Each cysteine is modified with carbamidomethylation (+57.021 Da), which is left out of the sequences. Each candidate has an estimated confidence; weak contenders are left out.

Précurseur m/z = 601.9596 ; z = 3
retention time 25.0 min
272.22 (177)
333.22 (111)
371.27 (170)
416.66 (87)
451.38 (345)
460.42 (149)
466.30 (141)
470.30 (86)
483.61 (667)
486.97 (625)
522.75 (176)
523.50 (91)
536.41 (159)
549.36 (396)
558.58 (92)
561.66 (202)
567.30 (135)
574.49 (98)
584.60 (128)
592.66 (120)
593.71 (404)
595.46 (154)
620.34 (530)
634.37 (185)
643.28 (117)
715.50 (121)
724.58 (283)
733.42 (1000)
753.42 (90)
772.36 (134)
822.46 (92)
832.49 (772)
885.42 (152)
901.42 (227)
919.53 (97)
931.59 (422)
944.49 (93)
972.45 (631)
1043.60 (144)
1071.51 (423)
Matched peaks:
ion	m/z
y3 +GTR	333.22
y5 +TD	549.36
y6 +A	620.34
y7 +L	733.42
y8 +V	832.49
y8++	416.66
b5	643.28
b6 +E	772.36
b7 +E	901.42
b7++	451.38
b8 +A	972.45
b8++	486.97
b9 +V	1071.51
b9++	536.41
First choice: RHYADEEAVLATDGTR, probability 0.99
PTMs: none
Chemical formula: C75H118N24O28
Monoisotopic mass: 1802.8547 Da
Intensity explained: 54%
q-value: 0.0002
Neutral mass: 1802.857 Da
Residues the ladder does not order: R1-D5, T12-D13, G14-R16

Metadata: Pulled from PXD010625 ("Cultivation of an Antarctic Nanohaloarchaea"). Enzyme used for proteolysis: trypsin. Data acquired on Orbitrap Fusion Lumos. Fragment tolerance: 0.5 m/z.